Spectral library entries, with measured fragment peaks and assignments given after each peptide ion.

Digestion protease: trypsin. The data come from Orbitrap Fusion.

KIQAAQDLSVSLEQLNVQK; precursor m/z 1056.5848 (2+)
{164.476, 15}
{173.453, 100}
{174.208, 18}
{177.833, 17}
{210.817, 22}
{216.439, 18}
{250.008, 19}
{258.144, 35} [y2-NH3]
{275.017, 20}
{275.171, 34} [y2]
{370.242, 20} [b3]
{465.790, 19}
{483.726, 36}
{483.822, 37}
{483.899, 34}
{488.283, 35} [y4]
{512.321, 28} [b5]
{601.362, 26} [y5]
{640.369, 22} [b6]
{729.421, 22} [y6]
{755.408, 56} [b7]
{868.484, 38} [b8]
{972.055, 32}
{1003.020, 37}
{1004.025, 56}
{1038.512, 32}
{1048.073, 40} [parent-NH3++]
{1059.585, 39}
{1132.993, 25}
{1157.668, 24} [y10]
{1244.687, 48} [y11]
{1357.767, 41} [y12]
{1473.785, 32}
{1992.771, 24}
Confidence: 0.99

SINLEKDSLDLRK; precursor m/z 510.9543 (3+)
{129.102, 8} [y1-H2O]
{136.075, 3}
{147.112, 2} [y1]
{173.128, 91} [a2]
{183.113, 1} [b2-H2O]
{185.165, 3}
{200.139, 10} [y3-NH3++]
{201.123, 15} [b2]
{208.653, 3} [y3++]
{215.138, 1}
{228.134, 8} [int IN]
{240.134, 4}
{266.166, 2} [y4++]
{288.203, 6}
{303.213, 2} [y2]
{315.166, 6} [b3]
{357.176, 5} [int NLE]
{366.223, 5} [y6++]
{403.229, 3}
{416.298, 22} [y3]
{423.737, 2} [y7++]
{429.246, 1}
{444.247, 3} [y11+++]
{481.938, 2}
{482.279, 3}
{487.785, 8} [y8++]
{502.766, 2}
{504.946, 1} [parent-H2O+++]
{505.280, 2} [parent-NH3+++]
{530.330, 2}
{531.325, 14} [y4]
{543.300, 9} [y9-H2O++]
{552.305, 12} [y9++]
{559.270, 1}
{583.274, 2}
{592.820, 3}
{593.314, 3}
{599.843, 2} [y10-H2O++]
{600.302, 4}
{601.821, 8}
{603.340, 2}
{608.847, 19} [y10++]
{613.838, 3}
{644.409, 3} [y5]
{648.352, 2}
{656.863, 6} [y11-H2O++]
{657.357, 23} [y11-NH3++]
{665.869, 100} [y11++]
{671.347, 2}
{687.329, 2}
{688.321, 1}
{700.375, 2}
{718.368, 2}
{722.410, 2} [y12++]
{727.895, 2}
{731.438, 9} [y6]
{800.414, 2} [b7]
{801.403, 2}
{809.413, 2}
{846.464, 15} [y7]
{887.440, 3} [b8]
{915.438, 7}
{974.556, 9} [y8]
{1103.598, 6} [y9]
Confidence: 0.99

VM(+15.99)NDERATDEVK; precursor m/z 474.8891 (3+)
{129.102, 30} [y1-H2O]
{130.086, 22} [y1-NH3]
{134.027, 6}
{147.112, 41} [y1]
{155.118, 5}
{166.086, 55}
{173.452, 6}
{183.112, 9} [b2-CH4SO]
{191.048, 4}
{215.138, 5}
{219.043, 9}
{228.170, 5} [y2-H2O]
{230.083, 6}
{246.181, 38} [y2]
{247.110, 15} [b2]
{260.196, 10}
{348.086, 4}
{357.209, 12} [y3-H2O]
{360.233, 5}
{375.223, 9} [y3]
{377.112, 5} [int M(+15.99)ND]
{385.216, 8}
{390.233, 5}
{394.716, 8}
{409.721, 5} [y7++]
{412.181, 7} [b4-CH4SO]
{420.734, 8}
{421.720, 34}
{453.556, 25} [parent-CH4SO+++]
{465.238, 5} [y8-H2O++]
{466.217, 25}
{467.209, 4} [b8++]
{492.723, 6}
{524.720, 5} [b9++]
{531.755, 6} [y9++]
{539.710, 6}
{557.242, 15}
{573.261, 10}
{575.243, 4}
{580.260, 8} [y10-NH3++]
{588.775, 79} [y10++]
{602.359, 16}
{606.779, 4}
{616.781, 6}
{621.782, 4}
{630.294, 50} [y11-CH4SO++]
{653.283, 4} [y11-H2O++]
{653.783, 5} [y11-NH3++]
{662.293, 100} [y11++]
{664.322, 15}
{702.301, 17}
{731.404, 9}
{788.421, 8}
{801.371, 6}
{802.332, 16}
{817.325, 4}
{885.363, 6}
{931.368, 25}
{949.360, 10}
{1014.404, 11}
{1030.434, 9}
{1078.400, 17}
{1113.468, 8}
{1177.466, 10} [b10]
Confidence: 0.99

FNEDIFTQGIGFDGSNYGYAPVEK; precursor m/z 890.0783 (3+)
{161.141, 5}
{168.852, 6}
{169.133, 6} [int PV-CO]
{171.112, 29} [int GI]
{173.424, 21}
{176.104, 6}
{197.127, 8} [int PV]
{201.123, 8}
{205.097, 8} [int GF]
{216.868, 7}
{230.114, 7} [int TQ]
{249.160, 11}
{262.118, 16} [b2]
{276.154, 13} [y2]
{300.154, 11}
{324.582, 7}
{359.117, 8} [int NED]
{391.162, 7} [b3]
{403.508, 7}
{472.205, 15} [int NEDI]
{472.276, 100} [y4]
{489.160, 10} [b4-NH3]
{506.187, 19} [b4]
{525.295, 8} [y5-H2O]
{543.314, 38} [y5]
{591.281, 13} [a5]
{616.319, 26}
{619.272, 13} [b5]
{706.376, 23} [y6]
{750.346, 10}
{762.395, 9}
{763.396, 68} [y7]
{766.350, 12} [b6]
{773.366, 20}
{828.012, 11}
{895.953, 11}
{926.460, 40} [y8]
{1040.496, 19} [y9]
{1052.471, 14} [b9]
{1064.528, 11}
{1143.078, 12}
{1160.581, 12}
{1184.562, 23} [y11]
{1231.628, 41}
{1232.628, 47}
{1299.581, 15} [y12]
{1300.595, 16} [y12 isotope]
{1503.662, 11} [y14]
Confidence: 0.99

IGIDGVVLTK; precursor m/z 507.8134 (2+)
{102.055, 6}
{110.071, 5}
{120.080, 60}
{129.102, 42} [y1-H2O]
{130.086, 9} [y1-NH3]
{136.075, 36}
{143.117, 20} [a2]
{145.097, 8}
{147.112, 16} [y1]
{157.133, 33}
{171.112, 33} [b2]
{173.091, 10}
{175.119, 7}
{185.128, 20}
{187.143, 5}
{192.101, 7}
{199.180, 12}
{201.086, 8}
{201.122, 7}
{215.138, 6}
{216.097, 8}
{227.175, 5}
{229.118, 7}
{233.164, 20}
{237.122, 6}
{248.159, 16} [y2]
{261.160, 5}
{267.149, 13}
{272.123, 9} [int DGV]
{284.197, 5} [b3]
{286.139, 6} [int GID]
{295.141, 6}
{302.149, 10}
{319.172, 13}
{361.245, 18} [y3]
{371.192, 5} [int DGVV]
{399.222, 10} [b4]
{418.239, 20}
{422.760, 9} [y8++]
{460.313, 19} [y4]
{484.277, 6}
{541.298, 7}
{549.281, 44}
{551.810, 5}
{552.307, 10}
{587.332, 6}
{587.825, 6}
{604.292, 8}
{616.402, 45} [y6]
{630.843, 20}
{631.345, 23}
{654.378, 6} [b7]
{696.350, 37}
{704.381, 5}
{704.880, 6}
{705.368, 6}
{713.419, 5} [y7-H2O]
{717.379, 7}
{731.429, 92} [y7]
{843.417, 27}
{844.510, 27} [y8]
{845.502, 13}
{901.534, 100} [y9]
{932.504, 12}
Confidence: 0.99